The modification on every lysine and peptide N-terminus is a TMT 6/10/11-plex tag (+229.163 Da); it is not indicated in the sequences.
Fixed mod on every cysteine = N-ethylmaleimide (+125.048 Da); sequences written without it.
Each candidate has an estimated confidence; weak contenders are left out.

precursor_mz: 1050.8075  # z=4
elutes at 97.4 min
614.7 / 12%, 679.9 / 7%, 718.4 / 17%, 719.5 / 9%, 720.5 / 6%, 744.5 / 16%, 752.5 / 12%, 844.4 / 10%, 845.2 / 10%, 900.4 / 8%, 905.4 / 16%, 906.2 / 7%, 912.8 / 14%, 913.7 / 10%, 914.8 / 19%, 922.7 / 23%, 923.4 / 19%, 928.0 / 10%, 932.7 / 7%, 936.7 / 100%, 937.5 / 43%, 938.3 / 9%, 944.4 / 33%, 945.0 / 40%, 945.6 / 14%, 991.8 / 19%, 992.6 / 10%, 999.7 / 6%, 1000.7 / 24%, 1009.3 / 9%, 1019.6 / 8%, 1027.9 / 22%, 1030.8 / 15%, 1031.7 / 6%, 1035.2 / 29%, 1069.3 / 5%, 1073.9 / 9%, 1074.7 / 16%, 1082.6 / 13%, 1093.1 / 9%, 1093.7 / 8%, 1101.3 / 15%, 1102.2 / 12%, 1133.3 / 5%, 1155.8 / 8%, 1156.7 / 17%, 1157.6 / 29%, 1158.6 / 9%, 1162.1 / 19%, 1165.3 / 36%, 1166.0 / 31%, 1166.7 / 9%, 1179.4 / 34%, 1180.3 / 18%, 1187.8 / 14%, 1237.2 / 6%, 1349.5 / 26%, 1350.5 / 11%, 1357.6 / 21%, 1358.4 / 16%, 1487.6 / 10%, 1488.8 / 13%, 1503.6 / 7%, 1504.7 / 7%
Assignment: FILDGWHEM(ox)EPENPLFQPSPSMNNLVAQKK
ID confidence: 0.80
Alternative assignments: FILDGWHEMEPENPLFQPSPSM(ox)NNLVAQKK [0.10]
Positional isomers that this scan does not fully resolve.
Protein match: Hydroxyacyl-coenzyme A dehydrogenase, mitochondrial (Hadh, Q61425)
Residues: 272-301
Species: Mus musculus
Measured neutral mass: 4199.201 Da
Peak labels (first sequence):
936.7 → y13++
1165.3 → b17++
1179.4 → y17++
1035.2 → y23+++
1349.5 → y20++ or b21++
1000.7 → y14++
922.7 → b13++
1027.9 → b15++
718.4 → b4
1101.3 → b16++
752.5 → b10++ or y9++
1487.6 → y22++
719.5 → b4 M+1
1503.6 → b10
1504.7 → b10 M+1
932.7 → y4

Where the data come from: Sample: Mus musculus. Proteolytic enzyme: trypsin. Fragmentation by CID; spectra measured on LTQ Orbitrap Velos. The fragment scans are low resolution (about ±0.5 m/z).